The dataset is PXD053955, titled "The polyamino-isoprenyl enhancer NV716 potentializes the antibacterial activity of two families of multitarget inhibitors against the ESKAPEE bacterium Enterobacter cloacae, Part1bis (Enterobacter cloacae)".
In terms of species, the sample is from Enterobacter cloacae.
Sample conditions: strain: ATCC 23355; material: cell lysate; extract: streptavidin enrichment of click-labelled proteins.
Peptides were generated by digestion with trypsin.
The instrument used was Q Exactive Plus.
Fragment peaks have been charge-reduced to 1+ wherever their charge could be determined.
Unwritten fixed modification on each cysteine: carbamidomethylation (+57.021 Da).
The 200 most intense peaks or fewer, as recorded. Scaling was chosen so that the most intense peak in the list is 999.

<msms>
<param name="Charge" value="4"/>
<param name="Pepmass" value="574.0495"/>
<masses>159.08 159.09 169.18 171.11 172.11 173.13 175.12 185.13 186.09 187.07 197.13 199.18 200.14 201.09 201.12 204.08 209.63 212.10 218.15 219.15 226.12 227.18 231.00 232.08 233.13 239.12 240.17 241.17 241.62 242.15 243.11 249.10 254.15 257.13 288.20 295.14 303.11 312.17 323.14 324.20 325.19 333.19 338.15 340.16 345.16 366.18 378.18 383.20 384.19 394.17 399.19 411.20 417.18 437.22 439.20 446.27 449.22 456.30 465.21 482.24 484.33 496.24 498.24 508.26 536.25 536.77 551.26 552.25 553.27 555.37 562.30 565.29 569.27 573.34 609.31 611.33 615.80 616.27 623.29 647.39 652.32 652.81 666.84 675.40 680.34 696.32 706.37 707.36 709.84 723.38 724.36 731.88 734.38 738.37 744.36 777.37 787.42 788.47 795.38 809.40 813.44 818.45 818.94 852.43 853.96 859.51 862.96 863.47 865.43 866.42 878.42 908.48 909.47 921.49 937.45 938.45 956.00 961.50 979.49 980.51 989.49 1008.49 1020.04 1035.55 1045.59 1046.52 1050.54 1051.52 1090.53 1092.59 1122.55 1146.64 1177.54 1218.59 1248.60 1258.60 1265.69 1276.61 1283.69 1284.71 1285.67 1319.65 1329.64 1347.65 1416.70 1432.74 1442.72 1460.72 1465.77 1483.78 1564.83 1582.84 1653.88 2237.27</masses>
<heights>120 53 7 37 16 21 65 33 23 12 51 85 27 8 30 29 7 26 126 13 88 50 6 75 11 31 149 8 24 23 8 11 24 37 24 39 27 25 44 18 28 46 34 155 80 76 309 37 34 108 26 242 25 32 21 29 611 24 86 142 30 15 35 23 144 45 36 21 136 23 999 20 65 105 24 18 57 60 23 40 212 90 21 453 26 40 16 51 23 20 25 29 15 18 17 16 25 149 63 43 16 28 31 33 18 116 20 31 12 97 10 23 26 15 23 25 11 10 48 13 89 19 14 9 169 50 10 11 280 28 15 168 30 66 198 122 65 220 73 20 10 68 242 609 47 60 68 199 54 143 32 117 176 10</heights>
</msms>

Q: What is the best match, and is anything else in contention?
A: SAPGANAAAVAEHTWALILACAK - 99%

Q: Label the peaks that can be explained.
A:
  218.15 y2
  378.18 y3
  449.22 y4
  562.30 y5
  788.47 y7
  859.51 y8
  1045.59 y9
  1146.64 y10
  1283.69 y11
  1483.78 y13
  1582.84 y14
  1653.88 y15
  862.96 y16++
  159.08 b2
  384.19 b5
  569.27 b7
  1248.60 b14
  200.14 y2-H2O
  201.12 y2-NH3
  1265.69 y11-H2O
  1465.77 y13-H2O
  1564.83 y14-H2O
  853.96 y16-H2O++
  295.14 b4-H2O
  366.18 b5-H2O
  551.26 b7-H2O
  615.80 b14-H2O++
  744.36 b16-H2O++
  171.11 int AV
  185.13 int AL
  186.09 int AN
  199.18 int LI-CO
  201.09 int AE
  204.08 int AC-CO
  226.12 int APG
  227.18 int LI
  232.08 int AC
  239.12 int HT
  242.15 int AAV
  243.11 int GAN
  257.13 int ANA
  303.11 int ACA
  338.15 int AEH
  340.16 int PGAN
  345.16 int LAC
  411.20 int PGANA
  437.22 int VAEH
  439.20 int AEHT
  482.24 int PGANAA
  159.09 Imm-W
  219.15 y2 isotope

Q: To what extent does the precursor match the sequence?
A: The mass error is +0.2 ppm, as the calculated m/z is 574.0494.

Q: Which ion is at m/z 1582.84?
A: m/z 1582.84 represents y14, namely the last 14 residues (VAEHTWALILACAK), charge 1+.

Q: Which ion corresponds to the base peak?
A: m/z 562.30: y5, the last 5 residues (LACAK), charge 1+.